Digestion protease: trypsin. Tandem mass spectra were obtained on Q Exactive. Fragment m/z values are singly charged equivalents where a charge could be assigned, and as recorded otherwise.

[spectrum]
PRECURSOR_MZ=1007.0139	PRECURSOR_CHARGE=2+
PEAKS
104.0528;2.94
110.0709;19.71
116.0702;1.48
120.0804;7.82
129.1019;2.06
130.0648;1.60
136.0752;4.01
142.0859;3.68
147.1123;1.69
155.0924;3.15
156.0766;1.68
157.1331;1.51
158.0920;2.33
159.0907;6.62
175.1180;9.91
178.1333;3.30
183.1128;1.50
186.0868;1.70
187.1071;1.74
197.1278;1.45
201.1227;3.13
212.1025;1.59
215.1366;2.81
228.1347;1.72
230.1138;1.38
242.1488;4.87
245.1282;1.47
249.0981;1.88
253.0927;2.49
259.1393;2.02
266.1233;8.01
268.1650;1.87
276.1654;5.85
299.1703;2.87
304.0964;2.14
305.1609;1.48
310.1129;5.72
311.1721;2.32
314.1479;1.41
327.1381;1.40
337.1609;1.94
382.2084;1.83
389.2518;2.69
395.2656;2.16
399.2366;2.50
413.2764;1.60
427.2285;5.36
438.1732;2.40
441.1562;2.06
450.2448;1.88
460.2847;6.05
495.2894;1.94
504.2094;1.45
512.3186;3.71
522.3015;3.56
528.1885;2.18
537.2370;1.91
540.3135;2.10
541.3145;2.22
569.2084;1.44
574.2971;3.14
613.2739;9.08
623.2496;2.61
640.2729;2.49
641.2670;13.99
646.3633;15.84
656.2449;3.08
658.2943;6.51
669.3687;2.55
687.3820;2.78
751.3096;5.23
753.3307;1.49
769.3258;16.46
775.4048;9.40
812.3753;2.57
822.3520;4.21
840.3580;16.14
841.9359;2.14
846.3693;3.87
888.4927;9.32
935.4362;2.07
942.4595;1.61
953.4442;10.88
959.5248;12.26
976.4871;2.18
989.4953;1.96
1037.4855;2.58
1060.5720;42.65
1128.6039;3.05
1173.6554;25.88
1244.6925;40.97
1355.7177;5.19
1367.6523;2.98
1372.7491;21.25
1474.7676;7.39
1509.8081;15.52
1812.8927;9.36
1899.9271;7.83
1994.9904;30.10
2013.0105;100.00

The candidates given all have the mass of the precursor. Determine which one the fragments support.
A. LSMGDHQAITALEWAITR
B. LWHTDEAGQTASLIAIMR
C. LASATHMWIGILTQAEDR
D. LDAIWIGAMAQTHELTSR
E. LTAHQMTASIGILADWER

LSMGDHQAITALEWAITR, candidate A. Matching the b and y ions to the spectrum gives 22 for A, 2 for B, 2 for C, 2 for D and 4 for E.

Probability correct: 0.99
Peak assignments: 2013.01 (precursor), 1060.57 (y9), 1244.69 (y11), 1173.66 (y10), 1372.75 (y12), 110.07 (imm(H)), 769.33 (b7), 840.36 (b8), 646.36 (y5), 1509.81 (y13), 641.27 (b6), 959.52 (y8), 953.44 (b9), 175.12 (y1), 775.40 (y6), 1812.89 (y16), 888.49 (y7), 613.27 (a6), 266.12 (internal HQ), 1899.93 (y17), 159.09 (imm(W)), 460.28 (y4), 276.17 (y2), 310.11 (internal GDH), 751.31 (b7-H2O), 1355.72 (y12-NH3), 822.35 (b8-H2O), 201.12 (b2), 1367.65 (b13), 104.05 (imm(M)), 215.14 (internal IT), 389.25 (y3), 253.09 (internal DH), 438.17 (internal GDHQ), 158.09 (y1-NH3), 304.10 (internal MGD), 935.44 (b9-H2O), 259.14 (y2-NH3), 337.16 (internal HQA), 450.24 (internal HQAI), 183.11 (b2-H2O), 504.21 (b5), 197.13 (internal IT-H2O), 314.15 (b3-H2O)